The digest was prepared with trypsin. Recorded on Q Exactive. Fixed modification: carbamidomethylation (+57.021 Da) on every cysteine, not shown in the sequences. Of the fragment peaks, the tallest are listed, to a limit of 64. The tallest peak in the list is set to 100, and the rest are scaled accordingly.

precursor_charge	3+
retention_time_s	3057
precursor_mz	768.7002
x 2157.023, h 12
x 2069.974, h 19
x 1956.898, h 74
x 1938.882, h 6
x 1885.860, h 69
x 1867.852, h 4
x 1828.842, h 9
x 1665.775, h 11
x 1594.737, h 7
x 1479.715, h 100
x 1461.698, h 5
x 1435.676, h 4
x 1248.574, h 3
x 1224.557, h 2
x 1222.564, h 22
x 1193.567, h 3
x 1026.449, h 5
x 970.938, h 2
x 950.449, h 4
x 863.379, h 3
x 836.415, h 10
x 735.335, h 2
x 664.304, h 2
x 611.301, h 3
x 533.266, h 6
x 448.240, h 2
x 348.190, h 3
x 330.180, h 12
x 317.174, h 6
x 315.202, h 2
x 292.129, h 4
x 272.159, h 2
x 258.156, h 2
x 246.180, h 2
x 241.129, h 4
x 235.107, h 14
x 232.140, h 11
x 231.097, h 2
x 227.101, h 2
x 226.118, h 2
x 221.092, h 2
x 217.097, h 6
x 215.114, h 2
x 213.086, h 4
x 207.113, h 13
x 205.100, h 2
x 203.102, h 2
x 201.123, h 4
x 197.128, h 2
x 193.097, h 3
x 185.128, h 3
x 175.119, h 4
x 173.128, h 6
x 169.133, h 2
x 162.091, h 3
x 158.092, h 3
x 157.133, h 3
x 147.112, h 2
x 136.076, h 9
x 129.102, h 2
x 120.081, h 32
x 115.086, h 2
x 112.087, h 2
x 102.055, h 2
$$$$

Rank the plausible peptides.
- FSIAGYADTRPVYSNETAEGR - 0.99

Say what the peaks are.
  175.119 y1
  232.140 y2
  533.266 y5
  863.379 y8
  1026.449 y9
  1222.564 y11
  1479.715 y13
  1594.737 y14
  1665.775 y15
  1828.842 y16
  1885.860 y17
  1956.898 y18
  2069.974 y19
  2157.023 y20
  235.107 b2
  348.190 b3
  158.092 y1-NH3
  215.114 y2-NH3
  1461.698 y13-H2O
  1867.852 y17-H2O
  1938.882 y18-H2O
  217.097 b2-H2O
  330.180 b3-H2O
  207.113 a2
  157.133 IA-CO internal
  169.133 PV-CO internal
  173.128 SI-CO internal
  185.128 IA internal
  193.097 GY-CO internal
  197.128 PV internal
  201.123 SI internal
  221.092 GY internal
  258.156 TR internal
  272.159 SIA internal
  292.129 AGY internal
  102.055 immonium E
  112.087 immonium R-NH3
  120.081 immonium F
  136.076 immonium Y
Likely co-fragmented peptide: ETIGWNPQYSDVK [z=2] - y1 147.112, b2 231.097, y2 246.180, y4 448.240, y5 611.301, y7 836.415, y8 950.449